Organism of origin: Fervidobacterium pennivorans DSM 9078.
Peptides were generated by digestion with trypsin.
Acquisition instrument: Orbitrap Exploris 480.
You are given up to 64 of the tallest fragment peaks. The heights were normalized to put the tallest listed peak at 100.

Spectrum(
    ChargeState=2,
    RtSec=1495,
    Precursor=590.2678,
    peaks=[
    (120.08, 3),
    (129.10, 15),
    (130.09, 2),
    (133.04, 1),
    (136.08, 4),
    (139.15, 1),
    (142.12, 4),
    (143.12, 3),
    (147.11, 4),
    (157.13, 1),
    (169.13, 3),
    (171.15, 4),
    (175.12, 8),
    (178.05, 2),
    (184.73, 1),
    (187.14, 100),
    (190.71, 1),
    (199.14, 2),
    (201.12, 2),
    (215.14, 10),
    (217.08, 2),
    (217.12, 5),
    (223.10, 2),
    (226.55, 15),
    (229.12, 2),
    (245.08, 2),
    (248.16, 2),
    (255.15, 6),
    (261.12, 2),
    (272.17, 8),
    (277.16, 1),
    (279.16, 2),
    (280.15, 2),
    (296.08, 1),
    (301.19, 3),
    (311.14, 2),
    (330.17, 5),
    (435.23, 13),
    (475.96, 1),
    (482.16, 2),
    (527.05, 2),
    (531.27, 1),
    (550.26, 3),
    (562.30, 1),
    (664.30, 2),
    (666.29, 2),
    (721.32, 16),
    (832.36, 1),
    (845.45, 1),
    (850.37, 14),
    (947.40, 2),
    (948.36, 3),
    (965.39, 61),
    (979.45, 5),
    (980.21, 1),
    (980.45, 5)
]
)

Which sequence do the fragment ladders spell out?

The precursor sits at m/z 590.2678 with charge 2+, so the neutral mass is 1178.521 Da.

Starting from water plus a proton (19.018), the y series reads from the C-terminus:
y1 175.12: +156.10 = R
y2 272.17: +97.05 = P
y3 435.23: +163.06 = Y
y4 550.26: +115.03 = D
y5 664.30: +114.04 = N
y6 721.32: +57.02 = G
y7 850.37: +129.05 = E
y8 965.39: +115.02 = D
Subtract the last y ion from the whole peptide (MH+): 214.14 = tentatively L/I + T, order unknown

b ions: N-terminus first, starting mass one proton (1.007):
b2 215.14: +214.13 = tentatively L/I + T, order unknown
b3 330.17: +115.03 = D

Combined: (214.13 Da)DEGNDYPR. These steps give only the mass of each gap.

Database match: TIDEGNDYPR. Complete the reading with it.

214.13 Da is TI, whose residues add up to 214.132.
Its calculated mass is 1178.520 Da, and the precursor gives 1178.521.

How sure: near certain
Labelled peaks:
- 136.08: immonium Y
- 175.12: y1
- 187.14: a2
- 201.12: internal ID-CO
- 215.14: b2
- 217.08: internal DE-CO
- 229.12: internal ID
- 245.08: internal DE
- 255.15: y2-NH3
- 261.12: internal YP
- 272.17: y2
- 330.17: b3
- 435.23: y3
- 550.26: y4
- 664.30: y5
- 721.32: y6
- 832.36: y7-H2O
- 850.37: y7
- 948.36: y8-NH3
- 965.39: y8